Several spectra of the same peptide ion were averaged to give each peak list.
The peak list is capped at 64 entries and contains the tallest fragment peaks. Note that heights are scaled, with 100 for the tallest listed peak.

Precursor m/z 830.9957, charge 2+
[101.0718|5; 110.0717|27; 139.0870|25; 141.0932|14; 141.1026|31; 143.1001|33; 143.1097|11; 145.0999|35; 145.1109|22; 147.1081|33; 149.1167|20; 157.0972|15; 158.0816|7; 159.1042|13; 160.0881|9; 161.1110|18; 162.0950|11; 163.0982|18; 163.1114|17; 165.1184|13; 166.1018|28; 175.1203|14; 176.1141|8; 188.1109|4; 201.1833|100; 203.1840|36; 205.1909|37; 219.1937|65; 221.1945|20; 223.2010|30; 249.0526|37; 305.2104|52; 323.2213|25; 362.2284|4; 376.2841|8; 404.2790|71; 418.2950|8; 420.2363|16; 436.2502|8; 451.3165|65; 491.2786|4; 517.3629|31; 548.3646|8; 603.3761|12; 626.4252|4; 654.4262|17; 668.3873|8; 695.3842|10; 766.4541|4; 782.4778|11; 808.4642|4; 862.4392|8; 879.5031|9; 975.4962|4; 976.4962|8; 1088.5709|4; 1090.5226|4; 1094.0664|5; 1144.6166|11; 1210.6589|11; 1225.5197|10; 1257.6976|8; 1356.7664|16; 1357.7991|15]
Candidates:
* [iTRAQ8plex]-VIHQALEDK[iTRAQ8plex], probability 0.99
PTMs: an iTRAQ 8-plex tag on the N-terminus and an iTRAQ 8-plex tag on K9
Calculated monoisotopic mass: 1659.9769 Da
Share of listed intensity explained: 28%
Source protein: Septum site-determining protein MinC (minC, P18196)
Protein positions: 27-35
Protein's organism: Escherichia coli
Stretches of unproven order: E7-D8
Assigned peaks:
  451.3165 y1 +K[iTRAQ8plex]
  695.3842 y3 +ED
  808.4642 y4 +L
  879.5031 y5 +A
  1144.6166 y7 +HQ
  1257.6976 y8 +I
  404.2790 b1 +[iTRAQ8plex]-V
  517.3629 b2 +I
  654.4262 b3 +H
  782.4778 b4 +Q
  1210.6589 b8
  376.2841 a1
  626.4252 a3
  101.0718 immonium Q
  110.0717 immonium H
  305.2104 tag ion

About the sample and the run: The sample was sourced from Escherichia coli. Ion dissociation was performed by HCD.